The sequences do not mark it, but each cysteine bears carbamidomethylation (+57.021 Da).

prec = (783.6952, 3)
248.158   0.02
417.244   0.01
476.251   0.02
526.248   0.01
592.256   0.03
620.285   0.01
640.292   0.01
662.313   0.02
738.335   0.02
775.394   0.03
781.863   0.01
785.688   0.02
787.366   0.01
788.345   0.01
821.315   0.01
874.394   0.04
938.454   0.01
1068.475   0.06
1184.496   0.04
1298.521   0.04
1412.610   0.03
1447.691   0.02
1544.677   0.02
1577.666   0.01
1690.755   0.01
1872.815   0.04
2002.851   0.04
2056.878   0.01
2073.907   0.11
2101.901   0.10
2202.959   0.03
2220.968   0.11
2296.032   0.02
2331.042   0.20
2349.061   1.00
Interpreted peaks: 248.158: y2, 526.248: y4, 640.292: y5, 787.366: y6, 874.394: y7, 1068.475: y9, 592.256: y10²⁺, 1298.521: y11, 2002.851: y17, 2073.907: y18, 2220.968: y19, 476.251: b4, 662.313: b6, 775.394: b7, 938.454: b8, 738.335: b13²⁺, 781.863: b14²⁺, 2101.901: b18, 2202.959: b19, 2056.878: y18-NH3, 1544.677: b14-H2O, 2349.061: p
Candidate: KFAEGELYIDDGHSFNYDTK (prob. 99%)
Modifications: none; Formula: C106H149N25O36; Monoisotopic mass: 2348.0597 Da; Precursor error: +1.7 ppm; Share of listed intensity explained: 80%; Bond coverage: 16 of 19; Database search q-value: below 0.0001; Observed mass: 2348.064 Da; Order not shown by the fragments: G5-E6, G12-H13, Y17-D18

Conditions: The digest was prepared with trypsin. Which instrument? timsTOF Pro.